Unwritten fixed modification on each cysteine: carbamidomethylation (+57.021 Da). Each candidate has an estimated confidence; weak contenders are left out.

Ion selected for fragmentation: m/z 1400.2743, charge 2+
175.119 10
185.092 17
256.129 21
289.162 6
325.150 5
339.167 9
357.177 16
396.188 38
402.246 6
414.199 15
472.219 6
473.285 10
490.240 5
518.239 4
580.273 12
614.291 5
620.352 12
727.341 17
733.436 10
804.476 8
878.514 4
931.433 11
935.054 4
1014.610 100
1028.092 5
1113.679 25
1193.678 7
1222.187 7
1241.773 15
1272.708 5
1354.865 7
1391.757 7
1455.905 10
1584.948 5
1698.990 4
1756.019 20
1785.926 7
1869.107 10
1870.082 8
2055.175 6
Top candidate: [Acetyl]-AAATGPSFWLGNETLKVPLALFALNR
Certainty: strong
Lower-ranked matches: none found
PTMs: acetylation on the N-terminus | Molecular formula: C131H203N33O35 | Precursor error: +7.9 ppm | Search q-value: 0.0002 | Protein: Xaa-Pro dipeptidase (PEPD, P12955) | Residues: 2-27 | Precursor neutral mass: 2798.534 Da | Residues whose order the peaks leave open: A1-A2, P6-F8, P18-L19
Assignments:
175.119 10 y1+
185.092 17 b2+
256.129 21 b3+
289.162 6 y2+
325.150 5 unknown
339.167 9 b4-H2O+
357.177 16 b4+
396.188 38 b5-H2O+
402.246 6 y3+
414.199 15 b5+
472.219 6 unknown
473.285 10 y4+
490.240 5 unknown
518.239 4 int PSFW
580.273 12 b7-H2O+
614.291 5 unknown
620.352 12 y5+
727.341 17 b8-H2O+
733.436 10 y6+
804.476 8 y7+
878.514 4 y16++
931.433 11 b9+
935.054 4 y17++
1014.610 100 y9+
1028.092 5 y18++
1113.679 25 y10+
1193.678 7 y21++
1222.187 7 y22++
1241.773 15 y11+
1272.708 5 y23++
1354.865 7 y12+
1391.757 7 precursor-NH3++
1455.905 10 y13+
1584.948 5 y14+
1698.990 4 y15+
1756.019 20 y16+
1785.926 7 b17+
1869.107 10 y17+
1870.082 8 unknown
2055.175 6 y18+

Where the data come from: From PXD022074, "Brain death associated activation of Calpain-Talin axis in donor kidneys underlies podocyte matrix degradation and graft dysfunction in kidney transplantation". The sample was sourced from Homo sapiens. Recorded for this sample: run type: fraction series; material: kidney cortex biopsy, pooled; fraction: gel slice 13. Enzymatic digestion was performed using trypsin. Instrument: Q Exactive HF.